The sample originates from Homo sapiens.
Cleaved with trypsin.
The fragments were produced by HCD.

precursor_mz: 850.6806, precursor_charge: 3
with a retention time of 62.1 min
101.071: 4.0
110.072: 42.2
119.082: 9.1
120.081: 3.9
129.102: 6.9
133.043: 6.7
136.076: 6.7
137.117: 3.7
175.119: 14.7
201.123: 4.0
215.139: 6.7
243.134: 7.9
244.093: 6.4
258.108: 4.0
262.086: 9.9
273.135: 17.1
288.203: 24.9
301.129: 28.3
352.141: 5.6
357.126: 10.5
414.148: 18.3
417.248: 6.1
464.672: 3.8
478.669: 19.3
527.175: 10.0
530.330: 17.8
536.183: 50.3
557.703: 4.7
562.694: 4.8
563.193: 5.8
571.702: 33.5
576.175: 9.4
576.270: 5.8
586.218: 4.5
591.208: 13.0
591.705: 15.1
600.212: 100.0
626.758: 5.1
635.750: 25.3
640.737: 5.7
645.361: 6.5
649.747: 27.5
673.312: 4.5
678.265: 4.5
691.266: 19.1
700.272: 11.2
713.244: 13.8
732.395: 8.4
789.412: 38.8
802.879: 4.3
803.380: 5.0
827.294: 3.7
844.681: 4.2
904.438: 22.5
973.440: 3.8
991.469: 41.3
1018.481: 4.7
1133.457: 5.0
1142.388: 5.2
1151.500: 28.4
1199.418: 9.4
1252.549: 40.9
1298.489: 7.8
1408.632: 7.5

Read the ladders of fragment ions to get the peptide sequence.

Charge 3+ and m/z 850.6806 put the neutral mass of the precursor at 2549.020 Da.

y series, read from the C-terminus, beginning at water plus a proton (19.018):
y1 175.119: +156.101 = R
y2 288.203: +113.084 = L/I
y3 417.248: +129.045 = E
y4 530.330: +113.082 = L/I
y5 645.361: +115.031 = D
y6 732.395: +87.034 = S
y7 789.412: +57.017 = G
y8 904.438: +115.026 = D
y9 991.469: +87.031 = S
y10 1151.500: +160.031 = C(+57.02)
y11 1252.549: +101.049 = T
y 1408.632: +156.083 = a mass that would fit R, or G + V
Subtract the last y ion from the whole peptide (MH+): 1141.40 = a stretch of undetermined residues

Take a proton (1.007) as the start and read the b series from the N-terminus:
b2 301.129: +300.122 = a mass that would fit H + Y, or N + W
b 713.244: +412.115 = a stretch of undetermined residues
b 827.294: +114.050 = N
b 1142.388: +315.094 = a stretch of undetermined residues
b 1199.418: +57.030 = G
b 1298.489: +99.071 = V

The steps fix {300.122}{412.115}N{315.094}GVTC[Carbamidomethyl]SDGSDLELR, where a mass stands for residues that they leave open. Mass does not tell L from I, so L stands for either.

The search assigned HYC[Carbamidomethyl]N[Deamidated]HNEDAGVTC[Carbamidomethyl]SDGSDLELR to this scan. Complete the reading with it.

300.122 = HY (calculated 300.122)
412.115 = C[Carbamidomethyl]N[Deamidated]H (calculated 412.117)
315.094 = EDA (calculated 315.107)
Calculated mass 2549.018 Da; observed 2549.020 Da.

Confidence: 98%
Assigned peaks:
175.119: y_1
288.203: y_2
417.248: y_3
530.330: y_4
645.361: y_5
732.395: y_6
789.412: y_7
904.438: y_8
991.469: y_9
1151.500: y_10
1252.549: y_11
1408.632: y_13
301.129: b_2
713.244: b_5
357.126: b_5(2+)
827.294: b_6
414.148: b_6(2+)
478.669: b_7(2+)
536.183: b_8(2+)
1142.388: b_9
571.702: b_9(2+)
1199.418: b_10
600.212: b_10(2+)
1298.489: b_11
649.747: b_11(2+)
700.272: b_12(2+)
527.175: b_8-18(2+)
562.694: b_9-18(2+)
563.193: b_9-17(2+)
591.208: b_10-18(2+)
591.705: b_10-17(2+)
640.737: b_11-18(2+)
691.266: b_12-18(2+)
273.135: a_2
844.681: prec-18(3+)
201.123: int VT
215.139: int LE-28
243.134: int LE
244.093: int NE
262.086: int TC[Carbamidomethyl]
110.072: H immonium
133.043: C(cam) immonium
136.076: Y immonium